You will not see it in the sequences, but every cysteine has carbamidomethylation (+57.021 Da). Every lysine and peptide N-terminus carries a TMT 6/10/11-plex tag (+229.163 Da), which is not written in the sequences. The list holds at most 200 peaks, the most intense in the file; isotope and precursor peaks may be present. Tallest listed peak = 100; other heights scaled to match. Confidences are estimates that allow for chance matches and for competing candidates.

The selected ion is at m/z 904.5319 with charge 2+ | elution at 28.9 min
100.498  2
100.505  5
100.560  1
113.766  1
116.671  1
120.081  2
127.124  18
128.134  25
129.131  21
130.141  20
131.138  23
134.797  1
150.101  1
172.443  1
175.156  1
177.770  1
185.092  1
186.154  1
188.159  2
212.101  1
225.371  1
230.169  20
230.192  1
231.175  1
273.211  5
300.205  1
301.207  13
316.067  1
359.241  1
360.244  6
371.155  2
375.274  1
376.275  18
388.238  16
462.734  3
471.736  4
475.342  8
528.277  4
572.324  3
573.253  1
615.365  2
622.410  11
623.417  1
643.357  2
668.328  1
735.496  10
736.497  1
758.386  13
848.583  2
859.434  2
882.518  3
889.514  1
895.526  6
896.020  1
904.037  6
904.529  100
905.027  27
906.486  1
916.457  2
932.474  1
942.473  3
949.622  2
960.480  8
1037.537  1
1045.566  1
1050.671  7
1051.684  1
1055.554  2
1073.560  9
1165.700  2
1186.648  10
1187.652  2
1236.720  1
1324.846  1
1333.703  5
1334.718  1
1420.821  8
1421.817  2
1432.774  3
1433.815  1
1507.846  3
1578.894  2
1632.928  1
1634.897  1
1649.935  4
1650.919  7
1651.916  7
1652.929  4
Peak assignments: [(120.081, "imm(F)"), (127.124, "reporter ion"), (128.134, "reporter ion"), (129.131, "reporter ion"), (130.141, "reporter ion"), (131.138, "reporter ion"), (185.092, "int(SP)"), (230.169, "tag ion"), (231.175, "tag ion isotope"), (273.211, "a(1)"), (301.207, "b(1)"), (360.244, "a(2)"), (371.155, "int(PSAD)"), (376.275, "y(1)"), (388.238, "b(2)"), (475.342, "y(2)"), (572.324, "b(4)"), (573.253, "int(PSADTT)"), (615.365, "a(5)"), (622.410, "y(3)"), (623.417, "y(3) isotope"), (643.357, "b(5)"), (735.496, "y(4)"), (736.497, "y(4) isotope"), (758.386, "b(6)"), (848.583, "y(5)"), (859.434, "b(7)"), (895.526, "prec-H2O²⁺"), (896.020, "prec-H2O²⁺ isotope"), (904.529, "prec²⁺"), (905.027, "prec²⁺ isotope"), (942.473, "b(8)-H2O"), (949.622, "y(6)"), (960.480, "b(8)"), (1045.566, "a(9)"), (1050.671, "y(7)"), (1051.684, "y(7) isotope"), (1055.554, "b(9)-H2O"), (1073.560, "b(9)"), (1165.700, "y(8)"), (1186.648, "b(10)"), (1187.652, "b(10) isotope"), (1333.703, "b(11)"), (1334.718, "b(11) isotope"), (1420.821, "y(11)"), (1421.817, "y(11) isotope"), (1432.774, "b(12)"), (1507.846, "y(12)")]
Proposed peptide: ASPSADTTILFVK
P(correct): 99%
Modifications: only the fixed ones; Monoisotopic mass: 1807.0497 Da; Precursor error: -0.2 ppm; Share of listed intensity explained: 85%; Precursor neutral mass: 1807.049 Da

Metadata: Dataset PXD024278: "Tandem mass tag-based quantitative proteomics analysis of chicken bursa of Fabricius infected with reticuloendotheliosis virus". Species sampled: Gallus gallus. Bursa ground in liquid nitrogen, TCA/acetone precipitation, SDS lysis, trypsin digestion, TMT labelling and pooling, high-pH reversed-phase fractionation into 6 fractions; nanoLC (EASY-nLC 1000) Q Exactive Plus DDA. Experimental condition: strain: specific-pathogen-free chicken; material: bursa of Fabricius; fraction: 8. Protein digestion was performed with trypsin. Which instrument and fragmentation? Q Exactive Plus and HCD.